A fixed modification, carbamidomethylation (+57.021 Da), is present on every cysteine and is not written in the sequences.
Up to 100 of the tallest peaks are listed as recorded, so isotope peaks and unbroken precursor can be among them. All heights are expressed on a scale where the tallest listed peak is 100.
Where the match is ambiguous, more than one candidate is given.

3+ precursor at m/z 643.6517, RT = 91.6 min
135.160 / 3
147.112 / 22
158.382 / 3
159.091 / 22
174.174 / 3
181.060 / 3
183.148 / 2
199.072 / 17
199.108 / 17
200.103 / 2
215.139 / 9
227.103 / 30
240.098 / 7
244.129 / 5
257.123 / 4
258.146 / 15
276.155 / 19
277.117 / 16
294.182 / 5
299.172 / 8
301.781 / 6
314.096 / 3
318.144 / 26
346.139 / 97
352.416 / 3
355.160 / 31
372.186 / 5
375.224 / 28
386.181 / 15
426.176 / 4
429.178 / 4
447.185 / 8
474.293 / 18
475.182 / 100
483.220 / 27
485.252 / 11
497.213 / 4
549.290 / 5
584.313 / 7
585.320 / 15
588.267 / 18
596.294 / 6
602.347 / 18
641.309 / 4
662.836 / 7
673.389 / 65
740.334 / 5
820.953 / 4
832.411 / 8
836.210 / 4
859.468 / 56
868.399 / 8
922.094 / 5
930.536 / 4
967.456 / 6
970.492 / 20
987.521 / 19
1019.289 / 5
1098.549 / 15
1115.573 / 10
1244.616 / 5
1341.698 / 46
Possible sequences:
1. TN[Ammonia-loss]FEIPEQQWAQVVEK | likely, 75%
2. another sequence or form | unlikely, 25%
Neutral mass: 1927.933 Da
Annotated peaks: y1 +K = 147.112, y2 +E = 276.155, y3 +V = 375.224, y4 +V = 474.293, y5 +Q = 602.347, y6 +A = 673.389, y7 +W = 859.468, y8 +Q = 987.521, y9 +Q = 1115.573, y10 +E = 1244.616, y11 +P = 1341.698, b2 +TN[Ammonia-loss] = 199.072, b3 +F = 346.139, b4 +E = 475.182, b5 +I = 588.267, y2-H2O = 258.146, y5-NH3 = 585.320, y8-NH3 = 970.492, y8-H2O²⁺ = 485.252, y9-NH3 = 1098.549, y9-H2O²⁺ = 549.290, y11-NH3²⁺ = 662.836, b2-H2O = 181.060, a3 = 318.144, a4 = 447.185, int. PE-CO = 199.108, int. AQ = 200.103, int. PE = 227.103, int. QQ = 257.123, int. FE = 277.117, int. AQV = 299.172, int. PEQ = 355.160, int. QWA = 386.181, int. PEQQ = 483.220, int. PEQQWA = 740.334, imm W = 159.091

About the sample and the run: The analysed material came from Sordaria macrospora. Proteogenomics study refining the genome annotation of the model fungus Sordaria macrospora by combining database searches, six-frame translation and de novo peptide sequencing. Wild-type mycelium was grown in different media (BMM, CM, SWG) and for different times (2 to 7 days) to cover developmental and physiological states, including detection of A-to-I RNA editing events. Experimental condition: strain: R19027 (wild type); genotype: wild type; genome: PRJNA391581; material: mycelium; time: 7 days; medium: BMM liquid medium; method: trypsin digestion, pH 8. Enzymatic digestion was performed using trypsin.